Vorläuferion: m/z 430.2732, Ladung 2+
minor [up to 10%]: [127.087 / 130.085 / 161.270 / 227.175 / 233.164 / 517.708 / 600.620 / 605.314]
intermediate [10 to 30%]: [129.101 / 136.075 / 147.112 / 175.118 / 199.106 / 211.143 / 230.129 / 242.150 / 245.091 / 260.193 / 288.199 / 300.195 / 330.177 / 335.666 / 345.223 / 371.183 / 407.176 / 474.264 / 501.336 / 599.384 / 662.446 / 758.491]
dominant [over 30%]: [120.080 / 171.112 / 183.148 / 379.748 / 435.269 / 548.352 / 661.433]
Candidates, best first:
1. TPLLFIR | 0.99
Elemental formula: C42H70N10O9
Error: -1.0 ppm
Matched intensity: 58%
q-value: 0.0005
Taxon: Caenorhabditis elegans
Precursor neutral mass: 858.532 Da
Interpreted peaks: {"y5+": 661.433, "y4+": 548.352, "immonium F": 120.080, "int(PL-CO)": 183.148, "y6++": 379.748, "a2+": 171.112, "y3+": 435.269, "y1+": 175.118, "b2+": 199.106, "y6+": 758.491, "int(PL)": 211.143, "y2+": 288.199, "int(LL)": 227.175}

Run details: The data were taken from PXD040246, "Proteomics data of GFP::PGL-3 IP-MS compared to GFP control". The sample was taken from Caenorhabditis elegans. Recorded for this sample: material: embryos; treatment: heat stress (26 °C); extract: GFP-Trap immunoprecipitation. For digestion, trypsin was used. Mass spectrometer: Orbitrap Exploris 480. Fragmentation method: HCD.